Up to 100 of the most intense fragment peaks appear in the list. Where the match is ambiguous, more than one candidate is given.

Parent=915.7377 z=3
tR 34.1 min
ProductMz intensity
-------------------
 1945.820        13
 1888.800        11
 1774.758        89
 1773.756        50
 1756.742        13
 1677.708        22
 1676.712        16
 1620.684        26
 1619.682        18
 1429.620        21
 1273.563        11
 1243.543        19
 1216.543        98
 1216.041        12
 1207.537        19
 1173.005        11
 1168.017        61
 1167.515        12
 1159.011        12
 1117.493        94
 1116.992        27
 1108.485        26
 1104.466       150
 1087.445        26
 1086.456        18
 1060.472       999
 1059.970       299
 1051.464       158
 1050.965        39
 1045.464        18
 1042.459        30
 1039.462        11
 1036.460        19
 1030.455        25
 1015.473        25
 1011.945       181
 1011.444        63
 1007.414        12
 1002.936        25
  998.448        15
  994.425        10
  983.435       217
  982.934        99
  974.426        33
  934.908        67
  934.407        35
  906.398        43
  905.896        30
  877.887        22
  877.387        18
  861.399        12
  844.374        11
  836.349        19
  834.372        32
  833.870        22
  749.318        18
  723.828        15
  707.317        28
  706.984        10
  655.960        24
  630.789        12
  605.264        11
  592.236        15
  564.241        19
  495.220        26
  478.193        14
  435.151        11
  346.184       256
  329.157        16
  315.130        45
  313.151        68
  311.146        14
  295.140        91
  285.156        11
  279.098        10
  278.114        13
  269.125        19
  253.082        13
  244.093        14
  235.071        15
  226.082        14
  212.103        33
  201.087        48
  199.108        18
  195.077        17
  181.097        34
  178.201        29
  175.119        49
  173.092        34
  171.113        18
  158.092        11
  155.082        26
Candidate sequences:
1. AENPTNPGPGGSGYWRPGNSGSGSDGNR [secure]
PTMs: none; Share of listed intensity explained: 51%; Backbone bonds with an ion: 20 of 27; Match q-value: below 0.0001; Measured neutral mass: 2744.191 Da; Stretches of unproven order: A1-E2, G13-Y14, G18-N19, G21-S22, G23-D25, G26-N27
Labelled peaks: {"y_1-NH3": 158.092, "a_2": 173.092, "y_1": 175.119, "b_2": 201.087, "int GPG": 212.103, "int NPG": 269.125, "int NPT-H2O": 295.140, "int NPT": 313.151, "b_3": 315.130, "y_3-NH3": 329.157, "y_3": 346.184, "b_5-H2O": 495.220, "y_6": 605.264, "y_13++": 630.789, "y_14++": 723.828, "y_8": 749.318, "y_16++": 833.870, "y_16++ isotope": 834.372, "y_9": 836.349, "y_17++": 877.387, "y_17++ isotope": 877.887, "y_18++": 905.896, "y_18++ isotope": 906.398, "y_19++": 934.407, "y_19++ isotope": 934.908, "b_11-H2O": 974.426, "y_20++": 982.934, "y_20++ isotope": 983.435, "y_21-NH3++": 1002.936, "y_11": 1007.414, "y_21++": 1011.444, "y_22-H2O++": 1050.965, "y_22-NH3++": 1051.464, "y_22++": 1059.970, "y_12-H2O": 1086.456, "y_12-NH3": 1087.445, "y_12": 1104.466, "y_23-NH3++": 1108.485, "y_23++": 1116.992, "y_24-NH3++": 1159.011, "y_24++": 1167.515, "y_25-NH3++": 1207.537, "y_25++": 1216.041, "y_13-NH3": 1243.543, "y_14-NH3": 1429.620}

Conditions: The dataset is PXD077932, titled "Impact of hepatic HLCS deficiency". The sample was taken from Mus musculus. Liver lysed in 8 M urea/TEAB, digested with LysC and trypsin, TMT 10-plex labelled, basic pH reverse-phase fractionation into 24 fractions, each run 2 h on Easy nLC 1200 with Orbitrap Fusion Lumos, HCD MS2. enzyme=trypsin. Tandem mass spectra were obtained on Orbitrap Fusion Lumos by means of HCD fragmentation.